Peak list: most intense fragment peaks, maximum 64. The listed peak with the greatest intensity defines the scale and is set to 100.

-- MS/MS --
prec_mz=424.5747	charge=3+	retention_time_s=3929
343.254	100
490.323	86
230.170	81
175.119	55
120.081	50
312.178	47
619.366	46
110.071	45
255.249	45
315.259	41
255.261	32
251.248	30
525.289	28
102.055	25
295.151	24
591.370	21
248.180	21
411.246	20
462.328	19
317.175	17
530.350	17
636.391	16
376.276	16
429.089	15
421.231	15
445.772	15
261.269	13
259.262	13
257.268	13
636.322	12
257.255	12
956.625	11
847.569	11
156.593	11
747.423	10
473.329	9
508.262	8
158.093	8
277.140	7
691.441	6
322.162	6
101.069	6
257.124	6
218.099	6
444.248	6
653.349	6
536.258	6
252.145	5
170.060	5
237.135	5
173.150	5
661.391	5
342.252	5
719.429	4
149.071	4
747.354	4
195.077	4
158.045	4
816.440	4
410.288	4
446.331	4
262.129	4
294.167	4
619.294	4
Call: [TMT6plex]-LFEQNVHR (prob. 99%)
Formula: C54[13C]4H91N16[15N]O15
Share of listed intensity explained: 64%
Bonds covered: 7 of 7
Residues the ladder does not order: none
Peak labels: 101.07 immonium Q, 102.06 immonium E, 110.07 immonium H, 120.08 immonium F, 156.59 y2(2+), 158.09 y1-NH3, 175.12 y1, 230.17 intact tag, 237.14 VH internal, 294.17 y2-H2O, 295.15 y2-NH3, 312.18 y2, 315.26 a1, 343.25 b1, 411.25 y3, 462.33 a2, 490.32 b2, 508.26 y4-NH3, 525.29 y4, 591.37 a3, 619.37 b3, 636.32 y5-NH3, 653.35 y5, 719.43 a4, 747.42 b4

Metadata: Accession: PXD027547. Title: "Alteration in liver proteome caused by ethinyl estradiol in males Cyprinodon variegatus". This one is from Cyprinodon variegatus. Experimental condition: run type: fraction series; material: liver; sex: male; TMT mix: 5 ethinyl estradiol 100 ng/L pools and 5 solvent control (DMSO) pools; time: 7 days exposure. The proteins were cleaved with trypsin. The data come from LTQ Orbitrap Elite.